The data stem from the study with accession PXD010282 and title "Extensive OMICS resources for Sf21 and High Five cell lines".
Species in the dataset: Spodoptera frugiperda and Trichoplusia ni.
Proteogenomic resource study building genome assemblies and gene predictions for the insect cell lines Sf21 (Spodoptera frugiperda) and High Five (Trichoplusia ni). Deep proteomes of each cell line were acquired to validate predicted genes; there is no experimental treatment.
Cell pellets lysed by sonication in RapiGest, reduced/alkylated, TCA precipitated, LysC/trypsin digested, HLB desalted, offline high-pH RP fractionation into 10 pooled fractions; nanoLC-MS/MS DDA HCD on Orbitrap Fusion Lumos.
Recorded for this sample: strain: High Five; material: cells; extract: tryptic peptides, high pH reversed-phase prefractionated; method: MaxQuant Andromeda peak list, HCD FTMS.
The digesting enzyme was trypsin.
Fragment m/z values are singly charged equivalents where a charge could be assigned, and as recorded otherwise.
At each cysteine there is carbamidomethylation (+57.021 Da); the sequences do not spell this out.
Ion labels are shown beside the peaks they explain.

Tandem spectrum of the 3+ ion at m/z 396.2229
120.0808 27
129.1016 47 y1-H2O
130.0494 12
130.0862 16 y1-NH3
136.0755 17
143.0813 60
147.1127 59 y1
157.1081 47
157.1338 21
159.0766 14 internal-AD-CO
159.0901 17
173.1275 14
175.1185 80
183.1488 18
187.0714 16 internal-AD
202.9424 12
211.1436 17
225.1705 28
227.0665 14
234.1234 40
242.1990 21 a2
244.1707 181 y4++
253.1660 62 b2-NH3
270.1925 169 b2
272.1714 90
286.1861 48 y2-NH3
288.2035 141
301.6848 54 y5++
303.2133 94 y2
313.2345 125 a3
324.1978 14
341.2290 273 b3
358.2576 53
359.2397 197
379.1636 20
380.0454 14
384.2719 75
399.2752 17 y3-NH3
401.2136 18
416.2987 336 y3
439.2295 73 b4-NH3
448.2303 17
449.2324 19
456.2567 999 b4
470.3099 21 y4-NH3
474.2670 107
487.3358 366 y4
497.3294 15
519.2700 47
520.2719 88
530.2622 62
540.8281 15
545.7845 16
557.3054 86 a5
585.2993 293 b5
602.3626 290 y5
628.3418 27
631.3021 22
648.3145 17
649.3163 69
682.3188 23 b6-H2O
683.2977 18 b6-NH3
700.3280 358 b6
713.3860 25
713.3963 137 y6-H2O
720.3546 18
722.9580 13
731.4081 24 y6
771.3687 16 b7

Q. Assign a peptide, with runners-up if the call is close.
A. RLADEDALRK - 99%

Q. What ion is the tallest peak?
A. Assignment for m/z 456.2567: b4, i.e. the first 4 residues (RLAD), charge 1+.

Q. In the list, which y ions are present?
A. y1, y2, y3, y4, y5 and y6.

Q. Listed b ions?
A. b2, b3, b4, b5, b6 and b7.